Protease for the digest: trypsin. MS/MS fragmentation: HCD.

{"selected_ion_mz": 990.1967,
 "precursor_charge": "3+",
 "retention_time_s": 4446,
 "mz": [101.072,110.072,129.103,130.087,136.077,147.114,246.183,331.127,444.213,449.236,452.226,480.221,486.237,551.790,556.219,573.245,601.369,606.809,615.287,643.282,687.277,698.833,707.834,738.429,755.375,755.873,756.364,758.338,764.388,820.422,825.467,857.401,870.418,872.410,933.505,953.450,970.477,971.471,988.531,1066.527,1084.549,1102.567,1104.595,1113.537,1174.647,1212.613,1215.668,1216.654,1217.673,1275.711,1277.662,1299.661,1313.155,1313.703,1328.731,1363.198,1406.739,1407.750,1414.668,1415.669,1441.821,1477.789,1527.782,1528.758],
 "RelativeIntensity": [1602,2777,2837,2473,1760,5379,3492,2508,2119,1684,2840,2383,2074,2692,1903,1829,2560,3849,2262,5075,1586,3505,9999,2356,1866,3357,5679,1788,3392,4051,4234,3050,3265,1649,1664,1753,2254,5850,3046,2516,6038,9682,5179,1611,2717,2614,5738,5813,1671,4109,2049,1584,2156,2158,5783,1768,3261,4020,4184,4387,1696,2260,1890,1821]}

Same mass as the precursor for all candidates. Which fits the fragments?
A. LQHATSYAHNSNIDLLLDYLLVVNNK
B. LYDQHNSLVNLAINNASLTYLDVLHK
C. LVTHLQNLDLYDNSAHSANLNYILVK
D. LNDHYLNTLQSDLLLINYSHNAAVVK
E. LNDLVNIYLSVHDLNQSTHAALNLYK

Answer: D (LNDHYLNTLQSDLLLINYSHNAAVVK).

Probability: 0.99
Peak assignments: Imm-Q = 101.072, Imm-H = 110.072, y1-18 = 129.103, y1-17 = 130.087, Imm-Y = 136.077, y1 = 147.114, y2 = 246.183, QSD internal = 331.127, LQSD internal = 444.213, a4 = 452.226, b4 = 480.221, b8(2+) = 486.237, y10(2+) = 551.790, y6 = 601.369, b10(2+) = 606.809, b5 = 643.282, b12-18(2+) = 698.833, b12(2+) = 707.834, y7 = 738.429, b13-18(2+) = 755.375, b13-17(2+) = 755.873, b6 = 756.364, b13(2+) = 764.388, y8 = 825.467, b7 = 870.418, b8-18 = 953.450, b8 = 971.471, y9 = 988.531, b9-18 = 1066.527, b9 = 1084.549, y10 = 1102.567, b10 = 1212.613, y11 = 1215.668, b11 = 1299.661, y23(2+) = 1313.703, y12 = 1328.731, b12 = 1414.668, b12 13C = 1415.669, y13 = 1441.821, b13 = 1527.782